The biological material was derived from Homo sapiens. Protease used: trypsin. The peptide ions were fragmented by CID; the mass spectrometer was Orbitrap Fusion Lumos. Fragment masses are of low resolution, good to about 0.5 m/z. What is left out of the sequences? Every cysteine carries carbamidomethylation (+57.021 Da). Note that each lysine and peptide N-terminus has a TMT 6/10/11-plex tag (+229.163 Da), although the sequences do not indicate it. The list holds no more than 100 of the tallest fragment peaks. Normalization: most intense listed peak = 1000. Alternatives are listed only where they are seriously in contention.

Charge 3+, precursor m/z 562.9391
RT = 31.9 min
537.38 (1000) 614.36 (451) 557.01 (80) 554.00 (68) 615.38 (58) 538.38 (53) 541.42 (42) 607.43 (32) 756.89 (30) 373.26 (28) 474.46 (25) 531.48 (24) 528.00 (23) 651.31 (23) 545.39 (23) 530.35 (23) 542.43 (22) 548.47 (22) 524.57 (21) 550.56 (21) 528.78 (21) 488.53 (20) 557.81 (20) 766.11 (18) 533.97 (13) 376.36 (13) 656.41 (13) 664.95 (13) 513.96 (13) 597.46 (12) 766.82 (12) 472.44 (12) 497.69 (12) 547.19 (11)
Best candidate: EDRDVNDPMPNR
Estimated probability: 98%
Molecular formula: C65[13C]4H112N21[15N]O25S
Calculated monoisotopic mass: 1685.7994 Da
Bond coverage: 4 of 11
Precursor neutral mass: 1685.795 Da
Identified fragments: 537.38 -> b7²⁺; 614.36 -> y5; 615.38 -> y5 iso1; 607.43 -> y10²⁺; 756.89 -> b11²⁺; 651.31 -> b9²⁺